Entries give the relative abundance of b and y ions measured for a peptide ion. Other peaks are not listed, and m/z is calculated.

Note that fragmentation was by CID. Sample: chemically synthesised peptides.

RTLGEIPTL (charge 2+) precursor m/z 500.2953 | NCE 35
233.150[16] y(2)
258.156[6] b(2)
330.202[747] y(3)
335.698[4] b(6)²⁺
371.240[10] b(3)
384.224[55] b(7)²⁺
428.262[4] b(4)
434.748[139] b(8)²⁺
443.286[97] y(4)
557.304[118] b(5)
572.329[2] y(5)
629.350[6] y(6)
670.388[999] b(6)
742.435[8] y(7)
767.441[2] b(7)
868.489[69] b(8)

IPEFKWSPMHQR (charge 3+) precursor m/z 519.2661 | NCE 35
175.119[10] y(1)
211.144[33] b(2)
220.622[18] y(3)²⁺
286.142[7] y(4)²⁺
303.178[20] y(2)
308.179[2] b(5)²⁺
334.668[66] y(5)²⁺
340.187[19] b(3)
378.185[25] y(6)²⁺
401.218[9] b(6)²⁺
440.236[62] y(3)
444.734[28] b(7)²⁺
471.224[51] y(7)²⁺
487.255[85] b(4)
493.261[35] b(8)²⁺
535.272[37] y(8)²⁺
558.781[27] b(9)²⁺
571.277[31] y(4)
608.806[184] y(9)²⁺
615.350[22] b(5)
668.330[74] y(5)
673.327[239] y(10)²⁺
691.340[18] b(11)²⁺
721.854[999] y(11)²⁺
755.362[25] y(6)
801.429[4] b(6)
888.461[26] b(7)
941.441[20] y(7)
985.514[1] b(8)
1116.555[5] b(9)
1216.604[1] y(9)

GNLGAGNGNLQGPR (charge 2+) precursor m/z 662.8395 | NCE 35
272.172[93] y(2)
285.156[63] b(3)
329.193[674] y(3)
342.177[50] b(4)
371.204[1] y(7)²⁺
413.214[187] b(5)
428.225[9] y(8)²⁺
457.252[418] y(4)
470.236[36] b(6)
492.254[50] y(10)²⁺
520.765[326] y(11)²⁺
570.336[207] y(5)
577.307[956] y(12)²⁺
584.279[71] b(7)
634.329[31] y(13)²⁺
641.300[35] b(8)
684.379[127] y(6)
741.400[490] y(7)
755.343[38] b(9)
855.443[260] y(8)
868.427[92] b(10)
912.465[999] y(9)
983.502[254] y(10)
996.486[208] b(11)
1040.523[460] y(11)
1053.507[45] b(12)
1150.560[8] b(13)
1153.607[13] y(12)

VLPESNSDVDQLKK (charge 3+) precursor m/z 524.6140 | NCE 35
213.160[72] b(2)
258.679[1] y(4)²⁺
275.208[1] y(2)
310.213[1] b(3)
316.192[1] y(5)²⁺
365.727[2] y(6)²⁺
388.292[1] y(3)
423.240[1] y(7)²⁺
439.255[2] b(4)
466.756[1] y(8)²⁺
516.350[6] y(4)
567.293[3] y(10)²⁺
631.377[2] y(5)
631.815[2] y(11)²⁺
640.330[1] b(6)
680.341[999] y(12)²⁺
730.446[1] y(6)
736.883[2] y(13)²⁺
842.389[1] b(8)
845.473[1] y(7)
932.505[1] y(8)
1133.580[1] y(10)
1297.627[1] b(12)

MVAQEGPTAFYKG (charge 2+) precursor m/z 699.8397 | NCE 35
204.134[49] y(2)
231.116[124] b(2)
302.153[83] b(3)
367.198[229] y(3)
392.205[1] y(7)²⁺
420.716[1] y(8)²⁺
430.212[94] b(4)
485.237[7] y(9)²⁺
514.266[422] y(4)
549.267[71] y(10)²⁺
559.254[395] b(5)
584.785[748] y(11)²⁺
585.303[748] y(5)
616.276[114] b(6)
634.320[76] y(12)²⁺
662.324[30] b(12)²⁺
686.351[38] y(6)
713.329[6] b(7)
783.404[364] y(7)
814.376[81] b(8)
840.425[999] y(8)
885.413[269] b(9)
969.468[503] y(9)
1032.482[288] b(10)
1097.526[195] y(10)
1168.563[535] y(11)
1195.545[408] b(11)
1267.632[19] y(12)

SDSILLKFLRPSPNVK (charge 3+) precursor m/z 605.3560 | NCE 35
203.066[71] b(2)
229.142[2] y(4)²⁺
246.181[18] y(2)
290.098[104] b(3)
321.184[7] y(6)²⁺
360.224[5] y(3)
379.226[3] b(7)²⁺
399.235[35] y(7)²⁺
403.182[52] b(4)
455.777[57] y(8)²⁺
457.277[35] y(4)
509.303[149] b(9)²⁺
516.266[55] b(5)
529.311[446] y(9)²⁺
544.309[11] y(5)
587.353[298] b(10)²⁺
593.359[376] y(10)²⁺
629.350[41] b(6)
641.362[243] y(6)
649.901[574] y(11)²⁺
679.396[21] b(12)²⁺
706.443[999] y(12)²⁺
757.445[13] b(7)
762.985[408] y(13)²⁺
784.943[285] b(14)²⁺
797.463[62] y(7)
806.501[827] y(14)²⁺
834.478[127] b(15)²⁺
864.014[67] y(15)²⁺
904.514[19] b(8)
910.547[25] y(8)
1017.598[11] b(9)
1057.615[44] y(9)
1173.699[17] b(10)
1185.710[8] y(10)
1270.752[1] b(11)
1298.794[1] y(11)

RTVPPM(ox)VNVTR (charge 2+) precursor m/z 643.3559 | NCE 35
258.156[214] b(2)
276.167[138] y(2)
276.169[138] b(5)²⁺
349.686[44] b(6)²⁺
357.224[945] b(3)
368.195[216] y(6)²⁺
375.235[250] y(3)
399.221[340] b(7)²⁺
454.277[262] b(4)
456.242[266] b(8)²⁺
465.247[516] y(8)²⁺
489.278[148] y(4)
505.776[300] b(9)²⁺
551.330[41] b(5)
556.300[463] b(10)²⁺
565.305[194] y(10)²⁺
698.365[143] b(6)
735.382[109] y(6)
797.434[547] b(7)
832.435[166] y(7)
911.477[356] b(8)
929.487[999] y(8)
1010.545[417] b(9)
1028.556[357] y(9)
1111.593[835] b(10)
1129.603[889] y(10)

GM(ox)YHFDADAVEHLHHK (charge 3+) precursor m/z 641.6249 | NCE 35
205.064[50] b(2)
211.119[41] y(3)²⁺
253.097[26] b(4)²⁺
284.172[120] y(2)
336.190[71] y(5)²⁺
368.127[80] b(3)
384.145[36] b(6)²⁺
400.712[103] y(6)²⁺
421.231[168] y(3)
450.246[95] y(7)²⁺
477.177[510] b(8)²⁺
485.764[681] y(8)²⁺
505.186[174] b(4)
512.695[116] b(9)²⁺
534.315[223] y(4)
543.278[133] y(9)²⁺
562.229[102] b(10)²⁺
578.797[323] y(10)²⁺
626.751[393] b(11)²⁺
652.255[81] b(5)
671.374[158] y(5)
695.280[288] b(12)²⁺
709.844[390] y(12)²⁺
751.822[362] b(13)²⁺
767.282[162] b(6)
778.374[499] y(13)²⁺
800.416[200] y(6)
820.352[690] b(14)²⁺
838.319[75] b(7)
859.905[547] y(14)²⁺
888.881[999] b(15)²⁺
899.485[75] y(7)
933.423[18] y(15)²⁺
953.346[372] b(8)
970.522[35] y(8)
1024.383[227] b(9)
1085.549[16] y(9)
1123.451[51] b(10)
1156.586[14] y(10)
1252.494[118] b(11)
1271.613[7] y(11)
1389.553[2] b(12)
1418.681[3] y(12)
1502.637[4] b(13)
1639.696[2] b(14)

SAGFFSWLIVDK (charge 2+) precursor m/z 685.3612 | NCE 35
216.098[52] b(3)
262.140[130] y(2)
361.208[297] y(3)
363.166[180] b(4)
387.231[1] y(6)²⁺
474.292[379] y(4)
504.282[23] y(8)²⁺
510.235[179] b(5)
577.816[20] y(9)²⁺
587.376[177] y(5)
597.267[87] b(6)
606.327[107] y(10)²⁺
641.845[23] y(11)²⁺
773.456[208] y(6)
783.346[51] b(7)
860.488[639] y(7)
896.430[163] b(8)
1007.556[999] y(8)
1009.514[237] b(9)
1108.583[161] b(10)
1154.625[84] y(9)
1211.646[346] y(10)
1223.609[63] b(11)
1282.683[1] y(11)

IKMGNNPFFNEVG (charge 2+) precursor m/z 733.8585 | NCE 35
242.186[69] b(2)
304.150[19] y(3)
329.671[2] b(6)²⁺
373.227[29] b(3)
378.197[1] b(7)²⁺
418.193[49] y(4)
430.248[7] b(4)
525.266[8] b(9)²⁺
544.291[55] b(5)
565.262[79] y(5)
582.287[47] b(10)²⁺
646.808[660] b(11)²⁺
658.334[381] b(6)
677.316[49] y(12)²⁺
696.342[999] b(12)²⁺
712.330[43] y(6)
755.387[36] b(7)
809.383[391] y(7)
902.455[184] b(8)
923.426[60] y(8)
1037.469[10] y(9)
1049.524[310] b(9)
1094.490[47] y(10)
1163.567[131] b(10)
1225.531[337] y(11)
1292.609[112] b(11)
1353.626[8] y(12)

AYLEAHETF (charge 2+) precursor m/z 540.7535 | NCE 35
166.086[295] y(1)
235.108[535] b(2)
267.121[59] y(4)²⁺
267.134[59] y(2)
343.169[8] b(6)²⁺
348.192[214] b(3)
367.161[9] y(6)²⁺
396.177[26] y(3)
407.690[21] b(7)²⁺
423.703[348] y(7)²⁺
458.214[627] b(8)²⁺
477.234[156] b(4)
505.235[143] y(8)²⁺
533.235[122] y(4)
548.271[9] b(5)
604.273[249] y(5)
685.330[58] b(6)
733.315[649] y(6)
814.373[96] b(7)
846.399[999] y(7)
915.421[866] b(8)
1009.463[7] y(8)

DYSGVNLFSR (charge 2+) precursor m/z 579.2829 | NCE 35
175.119[15] y(1)
262.151[145] y(2)
279.098[240] b(2)
318.677[3] y(5)²⁺
366.130[128] b(3)
368.211[4] y(6)²⁺
396.722[1] y(7)²⁺
409.219[307] y(3)
423.151[40] b(4)
440.238[185] y(8)²⁺
521.769[24] y(9)²⁺
522.219[455] b(5)
522.303[455] y(4)
636.262[746] b(6)
636.346[746] y(5)
735.415[107] y(6)
749.346[191] b(7)
792.436[387] y(7)
879.468[999] y(8)
896.415[121] b(8)
983.447[36] b(9)

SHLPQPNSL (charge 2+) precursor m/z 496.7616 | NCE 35
218.121[1] b(4)²⁺
219.134[54] y(2)
225.098[19] b(2)
282.150[1] b(5)²⁺
330.677[1] b(6)²⁺
333.177[7] y(3)
338.182[128] b(3)
387.698[20] b(7)²⁺
430.230[872] y(4)
431.214[480] b(8)²⁺
435.235[8] b(4)
453.246[1] y(8)²⁺
558.288[9] y(5)
563.294[999] b(5)
655.341[51] y(6)
660.346[17] b(6)
768.425[10] y(7)
774.389[104] b(7)
861.421[31] b(8)

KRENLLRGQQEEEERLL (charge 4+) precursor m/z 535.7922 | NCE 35
201.147[1] y(3)²⁺
245.186[17] y(2)
252.157[1] b(6)³⁺
264.648[6] b(4)²⁺
265.668[3] y(4)²⁺
285.203[5] b(2)
304.191[7] b(7)³⁺
321.190[48] b(5)²⁺
323.198[3] b(8)³⁺
330.190[14] y(5)²⁺
365.884[45] b(9)³⁺
377.732[36] b(6)²⁺
394.711[27] y(6)²⁺
401.287[108] y(3)
408.570[276] b(10)³⁺
414.246[15] b(3)
451.585[999] b(11)³⁺
455.783[41] b(7)²⁺
459.232[14] y(7)²⁺
462.904[5] y(11)³⁺
484.293[37] b(8)²⁺
494.599[865] b(12)³⁺
500.599[9] y(12)³⁺
523.262[461] y(8)²⁺
530.330[227] y(4)
538.293[2] y(13)³⁺
548.323[182] b(9)²⁺
580.627[56] b(14)³⁺
587.291[3] y(9)²⁺
612.352[328] b(10)²⁺
619.322[5] y(15)³⁺
641.373[70] b(5)
659.372[782] y(5)
670.356[153] b(16)³⁺
671.355[291] y(16)³⁺
676.873[577] b(11)²⁺
693.852[62] y(11)²⁺
741.395[300] b(12)²⁺
750.394[70] y(12)²⁺
754.457[2] b(6)
788.415[483] y(6)
805.916[41] b(13)²⁺
806.936[19] y(13)²⁺
863.958[5] y(14)²⁺
870.437[3] b(14)²⁺
917.457[63] y(7)
928.479[1] y(15)²⁺
1005.030[1] b(16)²⁺
1045.516[1] y(8)
1230.596[1] y(10)